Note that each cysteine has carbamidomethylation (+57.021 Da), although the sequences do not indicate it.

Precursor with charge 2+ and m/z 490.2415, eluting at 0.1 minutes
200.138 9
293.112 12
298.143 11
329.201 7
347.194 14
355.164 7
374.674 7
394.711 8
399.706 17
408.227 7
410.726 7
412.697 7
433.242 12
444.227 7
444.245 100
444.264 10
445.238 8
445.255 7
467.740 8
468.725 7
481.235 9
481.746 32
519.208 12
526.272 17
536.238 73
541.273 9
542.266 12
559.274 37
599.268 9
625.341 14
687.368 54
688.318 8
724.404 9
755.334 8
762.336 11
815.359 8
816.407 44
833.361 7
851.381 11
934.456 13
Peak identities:
* 347.19 = y3 +EAK
* 444.25 = y4 +P
* 559.27 = y5 +D
* 687.37 = y6 +K
* 816.41 = y7 +E
* 293.11 = b2 +YE
* 536.24 = b4 +KD
* 762.34 = b6 +PE
* 833.36 = b7 +A
* 200.14 = y2-H2O
* 399.71 = y7-H2O²⁺
* 519.21 = b4-NH3
* 815.36 = b7-H2O
* 481.24 = precursor-H2O²⁺
* 298.14 = internal-PEA
Interpretation: YEKDPEAK, probability 99%
PTMs: none
Calculated monoisotopic mass: 978.4658 Da
Matched intensity: 62%
Backbone bonds with an ion: 7 of 7
Observed mass: 978.468 Da

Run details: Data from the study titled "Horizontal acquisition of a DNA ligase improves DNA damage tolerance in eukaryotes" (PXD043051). Source species: Adineta vaga. Recorded for this sample: material: whole animal soluble protein extract. Digestion was done with trypsin. Acquisition was done on timsTOF Pro.